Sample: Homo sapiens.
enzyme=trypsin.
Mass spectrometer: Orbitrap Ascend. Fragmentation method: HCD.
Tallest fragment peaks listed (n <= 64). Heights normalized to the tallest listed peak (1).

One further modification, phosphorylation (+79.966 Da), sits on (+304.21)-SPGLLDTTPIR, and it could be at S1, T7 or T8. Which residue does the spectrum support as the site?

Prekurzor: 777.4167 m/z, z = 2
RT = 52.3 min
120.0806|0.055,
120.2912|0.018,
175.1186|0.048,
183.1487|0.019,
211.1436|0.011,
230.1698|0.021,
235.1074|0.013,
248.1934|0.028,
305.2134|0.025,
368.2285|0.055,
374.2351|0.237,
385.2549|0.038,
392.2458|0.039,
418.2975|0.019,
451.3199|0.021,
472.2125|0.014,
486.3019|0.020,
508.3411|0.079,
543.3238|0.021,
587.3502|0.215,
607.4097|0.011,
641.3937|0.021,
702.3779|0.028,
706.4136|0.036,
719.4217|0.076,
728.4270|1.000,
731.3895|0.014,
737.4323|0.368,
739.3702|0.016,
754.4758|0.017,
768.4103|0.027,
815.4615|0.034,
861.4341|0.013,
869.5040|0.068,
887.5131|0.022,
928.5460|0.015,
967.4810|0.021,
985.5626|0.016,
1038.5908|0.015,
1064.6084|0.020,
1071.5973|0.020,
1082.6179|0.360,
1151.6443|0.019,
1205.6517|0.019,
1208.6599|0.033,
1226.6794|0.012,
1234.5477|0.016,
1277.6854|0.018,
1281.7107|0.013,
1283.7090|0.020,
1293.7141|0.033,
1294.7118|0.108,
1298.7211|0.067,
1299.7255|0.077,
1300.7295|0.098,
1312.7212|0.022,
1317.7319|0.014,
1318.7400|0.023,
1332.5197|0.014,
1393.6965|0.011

y5+ at 587.3502, y7+ at 815.4615 and y10+ at 1082.6179 can be explained by S1 but not by T7. When tested against y5+ at 587.3502, y7+ at 815.4615 and y10+ at 1082.6179, the placement at S1 holds and the placement at T8 does not. The modification is located at S1, i.e. (+304.21)-S(+79.97)PGLLDTTPIR.

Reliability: confident
Ion assignments: {"175.1186": "y1+", "183.1487": "internal-PI-CO", "211.1436": "internal-PI", "305.2134": "cleaved tag", "368.2285": "y3-NH3+", "385.2549": "y3+", "472.2125": "b1+", "486.3019": "y4+", "587.3502": "y5+", "641.3937": "b4-H3PO4+", "702.3779": "y6+", "728.4270": "precursor-H3PO4++", "739.3702": "b4+", "754.4758": "b5-H3PO4+", "768.4103": "precursor-H2O++", "815.4615": "y7+", "869.5040": "b6-H3PO4+", "928.5460": "y8+", "967.4810": "b6+", "985.5626": "y9+", "1064.6084": "y10-H2O+", "1071.5973": "b8-H3PO4+", "1082.6179": "y10+"}